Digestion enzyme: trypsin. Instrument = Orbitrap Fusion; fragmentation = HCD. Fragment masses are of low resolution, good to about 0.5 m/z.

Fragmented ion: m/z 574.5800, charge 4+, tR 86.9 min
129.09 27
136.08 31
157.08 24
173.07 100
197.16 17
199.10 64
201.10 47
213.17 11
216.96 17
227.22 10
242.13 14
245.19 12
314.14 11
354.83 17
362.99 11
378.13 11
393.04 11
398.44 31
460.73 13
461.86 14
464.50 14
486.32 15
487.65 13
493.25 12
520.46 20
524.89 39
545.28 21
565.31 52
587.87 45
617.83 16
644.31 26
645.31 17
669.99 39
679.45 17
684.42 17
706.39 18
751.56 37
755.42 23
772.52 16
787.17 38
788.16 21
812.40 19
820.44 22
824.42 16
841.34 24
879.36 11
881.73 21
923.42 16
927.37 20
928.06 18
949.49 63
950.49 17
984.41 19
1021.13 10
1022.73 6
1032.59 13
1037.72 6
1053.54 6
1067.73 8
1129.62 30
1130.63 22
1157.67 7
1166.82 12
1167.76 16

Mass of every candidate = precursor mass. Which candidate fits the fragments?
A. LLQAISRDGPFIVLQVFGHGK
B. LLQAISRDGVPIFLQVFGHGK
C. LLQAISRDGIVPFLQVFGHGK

It's C: LLQAISRDGIVPFLQVFGHGK. Matched b and y fragment ions: 11 for A, 11 for B and 14 for C.

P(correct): 0.99
Explained peaks:
- 129.09: y1-H2O
- 199.10: a2
- 227.22: b2
- 398.44: y4
- 545.28: y5
- 565.31: y10^2
- 644.31: y6
- 706.39: b13^2
- 755.42: y7-NH3
- 772.52: y7
- 879.36: y16^2 or b8-H2O
- 949.49: b17^2
- 1032.59: y9
- 1037.72: b19-H2O^2
- 1067.73: b10
- 1129.62: y10
- 1130.63: y10+i
- 1166.82: b11